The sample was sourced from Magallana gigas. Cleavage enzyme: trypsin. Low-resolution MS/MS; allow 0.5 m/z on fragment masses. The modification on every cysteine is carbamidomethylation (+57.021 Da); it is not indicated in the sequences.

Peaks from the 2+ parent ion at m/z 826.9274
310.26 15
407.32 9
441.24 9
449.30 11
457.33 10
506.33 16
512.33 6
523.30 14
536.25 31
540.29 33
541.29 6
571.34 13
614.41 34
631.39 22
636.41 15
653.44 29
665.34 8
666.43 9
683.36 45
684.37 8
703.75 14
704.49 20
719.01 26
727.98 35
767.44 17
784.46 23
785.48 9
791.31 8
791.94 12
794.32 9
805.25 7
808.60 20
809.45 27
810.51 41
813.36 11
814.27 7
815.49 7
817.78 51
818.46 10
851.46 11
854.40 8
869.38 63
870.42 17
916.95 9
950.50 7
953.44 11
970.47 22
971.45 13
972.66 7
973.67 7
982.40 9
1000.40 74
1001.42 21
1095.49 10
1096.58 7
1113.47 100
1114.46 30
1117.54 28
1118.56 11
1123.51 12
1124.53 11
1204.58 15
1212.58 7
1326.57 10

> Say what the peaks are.
  449.30 y5
  536.25 y6
  683.36 y7
  869.38 y8
  1000.40 y9
  1113.47 y10
  1212.58 y11
  1326.57 y12
  727.98 y13^2
  441.24 b4
  540.29 b5
  653.44 b6
  784.46 b7
  970.47 b8
  1117.54 b9
  1204.58 b10
  665.34 y7-H2O
  982.40 y9-H2O
  1095.49 y10-H2O
  310.26 b3-NH3
  523.30 b5-NH3
  636.41 b6-NH3
  767.44 b7-NH3
  953.44 b8-NH3
  512.33 a5
  817.78 p-H2O^2
  541.29 b5 isotope
  684.37 y7 isotope
  785.48 b7 isotope
  870.42 y8 isotope
  971.45 b8 isotope
  1001.42 y9 isotope
  1114.46 y10 isotope
  1118.56 b9 isotope

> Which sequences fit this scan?
VVQNVIMWFSSGGTK (99%)

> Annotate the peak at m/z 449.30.
m/z 449.30: y5, the last 5 residues (SGGTK), charge 1+.

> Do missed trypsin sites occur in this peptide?
None were missed.

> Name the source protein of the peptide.
Uncharacterized protein (A0A8W8IC03), residues 153 to 167 (not unique: other genes encoding it, 1).